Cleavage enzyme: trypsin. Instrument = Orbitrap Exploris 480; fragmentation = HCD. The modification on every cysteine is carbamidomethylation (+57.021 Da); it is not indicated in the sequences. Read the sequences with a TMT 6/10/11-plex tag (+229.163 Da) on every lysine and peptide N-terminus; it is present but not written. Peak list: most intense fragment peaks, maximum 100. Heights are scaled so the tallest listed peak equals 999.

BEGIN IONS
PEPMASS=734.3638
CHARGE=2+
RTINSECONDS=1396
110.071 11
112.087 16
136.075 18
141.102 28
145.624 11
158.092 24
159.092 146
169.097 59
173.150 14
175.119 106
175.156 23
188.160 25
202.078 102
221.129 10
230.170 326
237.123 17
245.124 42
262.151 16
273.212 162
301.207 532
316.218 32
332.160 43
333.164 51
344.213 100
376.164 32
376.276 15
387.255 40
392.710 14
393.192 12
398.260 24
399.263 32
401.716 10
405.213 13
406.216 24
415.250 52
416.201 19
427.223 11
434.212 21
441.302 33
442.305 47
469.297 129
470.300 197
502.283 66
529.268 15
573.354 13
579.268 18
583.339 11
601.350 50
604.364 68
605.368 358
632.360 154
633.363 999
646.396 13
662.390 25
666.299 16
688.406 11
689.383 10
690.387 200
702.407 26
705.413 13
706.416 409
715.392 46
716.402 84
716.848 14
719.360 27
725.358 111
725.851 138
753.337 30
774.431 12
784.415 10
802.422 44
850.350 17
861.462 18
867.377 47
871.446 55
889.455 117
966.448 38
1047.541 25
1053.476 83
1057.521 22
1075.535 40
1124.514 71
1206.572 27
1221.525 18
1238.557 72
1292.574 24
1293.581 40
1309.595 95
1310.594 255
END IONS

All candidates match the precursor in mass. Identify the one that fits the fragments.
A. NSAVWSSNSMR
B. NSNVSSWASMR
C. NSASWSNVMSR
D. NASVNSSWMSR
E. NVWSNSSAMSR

NASVNSSWMSR, option D.

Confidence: 0.99
Fragment ions: 230.170 cleaved tag, 159.092 immonium W, 725.851 p-17^2+, 889.455 b7, 725.358 p-18^2+, 175.119 y1, 344.213 b1, 1053.476 y9, 1124.514 y10, 502.283 b3, 871.446 b7-18, 415.250 b2, 601.350 b4, 867.377 y7, 715.392 b5, 802.422 b6, 245.124 y2-17, 1075.535 b8, 387.255 a2, 966.448 y8, 316.218 a1, 376.164 y3-17, 753.337 y6, 1206.572 b9, 1047.541 a8, 158.092 y1-17, 1057.521 b8-18, 861.462 a7, 579.268 y4, 850.350 y7-17, 666.299 y5, 112.087 immonium R-17, 262.151 y2, 573.354 a4, 393.192 y3, 774.431 a6, 583.339 b4-18, 784.415 b6-18